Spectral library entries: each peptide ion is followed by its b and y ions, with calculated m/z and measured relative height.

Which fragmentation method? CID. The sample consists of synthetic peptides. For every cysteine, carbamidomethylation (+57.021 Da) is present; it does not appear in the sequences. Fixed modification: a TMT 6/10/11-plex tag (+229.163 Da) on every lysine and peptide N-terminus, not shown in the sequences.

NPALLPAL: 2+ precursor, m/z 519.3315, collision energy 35
300.192:71% y3 | 344.213:2% b1 | 413.276:9% y4 | 441.266:22% b2 | 512.303:1% b3 | 625.387:10% b4 | 694.450:1% y7 | 738.471:100% b5 | 906.561:1% b7

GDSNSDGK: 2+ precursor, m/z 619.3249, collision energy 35
287.192:2% b1 | 376.276:4% y1 | 402.219:28% b2 | 433.297:100% y2 | 489.251:3% b3 | 548.324:4% y3 | 603.294:5% b4 | 635.356:3% y4 | 690.326:2% b5 | 749.399:3% y5 |
805.353:85% b6 | 836.431:27% y6 | 862.374:1% b7 | 951.458:2% y7

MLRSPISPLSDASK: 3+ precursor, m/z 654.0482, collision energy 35
315.702:9% b3++ | 325.190:1% y4++ | 359.218:6% b4++ | 361.211:5% b1 | 368.706:1% y5++ | 376.276:18% y1 | 463.308:35% y2 | 474.295:15% b2 | 507.802:17% b7++ | 517.290:4% y8++ |
534.345:100% y3 | 556.328:12% b8++ | 573.832:1% y9++ | 612.870:30% b9++ | 622.358:2% y10++ | 630.396:4% b3 | 649.372:3% y4 | 665.874:8% y11++ | 713.900:97% b11++ | 717.428:3% b4 |
736.404:52% y5 | 743.925:3% y12++ | 749.418:15% b12++ | 792.935:8% b13++ | 800.467:8% y13++ | 849.488:9% y6 | 927.565:8% b6 | 946.541:19% y7 | 1014.597:14% b7 | 1033.573:8% y8 |
1224.734:2% b9 | 1243.710:4% y10 | 1330.742:1% y11 | 1426.793:2% b11

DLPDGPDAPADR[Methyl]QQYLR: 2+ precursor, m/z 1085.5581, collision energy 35
345.197:4% b1 | 458.281:6% b2 | 579.325:1% y4 | 616.331:33% y10++ | 670.361:53% b4 | 673.844:3% y11++ | 707.383:2% y5 | 722.371:3% y12++ | 727.382:1% b5 | 750.881:39% y13++ |
808.395:11% y14++ | 856.921:2% y15++ | 860.429:2% b14++ | 877.500:21% y6 | 913.463:100% y16++ | 939.462:55% b7 | 941.960:5% b15++ | 998.502:2% b16++ | 1010.499:3% b8 | 1063.564:3% y8 |
1160.617:1% y9 | 1231.654:35% y10 | 1293.616:13% b11 | 1346.681:1% y11 | 1500.755:24% y13

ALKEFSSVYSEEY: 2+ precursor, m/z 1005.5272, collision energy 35
414.291:3% b2 | 527.198:2% y4 | 567.850:5% b6++ | 611.366:24% b7++ | 660.900:41% b8++ | 690.262:3% y5 | 742.432:53% b9++ | 771.549:18% b3 | 785.948:29% b10++ | 789.330:3% y6 |
850.469:60% b11++ | 855.427:2% y12++ | 900.592:17% b4 | 914.990:100% b12++ | 963.394:2% y8 | 1047.660:6% b5 | 1110.463:1% y9 | 1134.692:5% b6 | 1221.724:6% b7 | 1239.505:1% y10 |
1320.793:10% b8 | 1483.856:5% b9 | 1570.888:2% b10 | 1596.763:1% y11 | 1709.847:2% y12

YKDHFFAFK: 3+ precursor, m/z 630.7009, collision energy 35
376.276:4% y1 | 433.263:100% b3++ | 501.792:16% b4++ | 513.292:2% y6++ | 523.344:8% y2 | 575.326:19% b5++ | 594.381:10% y3 | 648.861:11% b6++ | 684.379:9% b7++ | 741.450:15% y4 |
749.435:2% y8++ | 757.913:4% b8++ | 865.518:4% b3 | 888.518:6% y5 | 1025.577:23% y6

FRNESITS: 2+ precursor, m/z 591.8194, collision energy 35
207.098:7% y2 | 320.182:1% y3 | 377.239:3% b1 | 388.716:30% b4++ | 403.704:2% y7++ | 407.214:4% y4 | 432.232:25% b5++ | 488.774:40% b6++ | 533.340:7% b2 | 536.256:5% y5 |
539.298:100% b7++ | 647.383:2% b3 | 776.425:3% b4 | 806.400:3% y7 | 863.457:5% b5 | 976.541:17% b6 | 1077.589:1% b7

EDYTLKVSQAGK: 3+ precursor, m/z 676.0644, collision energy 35
359.213:5% b1 | 360.216:1% y5++ | 376.276:11% y1 | 433.297:12% y2 | 474.240:29% b2 | 504.334:13% y3 | 588.379:5% y7++ | 604.850:25% b6++ | 632.393:13% y4 | 637.303:6% b3 |
644.921:14% y8++ | 654.384:100% b7++ | 695.445:7% y9++ | 697.900:9% b8++ | 719.425:25% y5 | 738.351:4% b4 | 761.930:21% b9++ | 776.977:62% y10++ | 797.448:13% b10++ | 818.493:13% y6 |
825.959:6% b11++ | 834.490:20% y11++ | 851.435:7% b5 | 1175.751:1% y7

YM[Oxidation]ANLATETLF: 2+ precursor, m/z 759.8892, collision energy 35
909.470:100% b6 | 1139.560:100% b8